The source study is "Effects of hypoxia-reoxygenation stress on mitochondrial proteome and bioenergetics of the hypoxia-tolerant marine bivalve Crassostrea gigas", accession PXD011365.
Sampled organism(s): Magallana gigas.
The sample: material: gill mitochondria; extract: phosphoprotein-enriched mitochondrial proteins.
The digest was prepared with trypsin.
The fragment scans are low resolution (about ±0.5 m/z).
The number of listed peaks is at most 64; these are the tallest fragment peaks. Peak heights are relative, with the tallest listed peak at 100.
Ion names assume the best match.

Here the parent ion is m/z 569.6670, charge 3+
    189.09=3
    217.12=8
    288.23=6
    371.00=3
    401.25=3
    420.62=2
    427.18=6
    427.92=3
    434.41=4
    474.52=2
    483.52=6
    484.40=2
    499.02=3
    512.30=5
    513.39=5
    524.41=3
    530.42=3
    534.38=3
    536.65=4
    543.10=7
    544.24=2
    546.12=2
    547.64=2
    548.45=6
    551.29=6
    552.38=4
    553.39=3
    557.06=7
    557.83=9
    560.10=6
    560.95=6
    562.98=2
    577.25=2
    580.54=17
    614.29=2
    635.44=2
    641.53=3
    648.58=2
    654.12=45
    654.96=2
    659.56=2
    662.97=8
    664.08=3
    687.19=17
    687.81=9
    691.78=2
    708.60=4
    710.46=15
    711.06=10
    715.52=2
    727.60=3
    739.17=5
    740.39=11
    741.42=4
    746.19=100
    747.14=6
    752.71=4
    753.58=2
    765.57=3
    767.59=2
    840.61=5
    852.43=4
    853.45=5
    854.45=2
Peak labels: a2 189.09, b2 217.12, b3 288.23, b5 548.45, y10++ 580.54, y11++ 654.12, b12-H2O++ 687.19, b12-NH3++ 687.81, y12++ 710.46, y13++ 746.19, y8 840.61
Peptide call: SEALFYRPVLLTGIK
Probability: 0.90
Monoisotopic mass: 1705.9767 Da | Observed mass: 1705.979 Da | Order not shown by the fragments: S1-E2, Y6-R7, P8-K15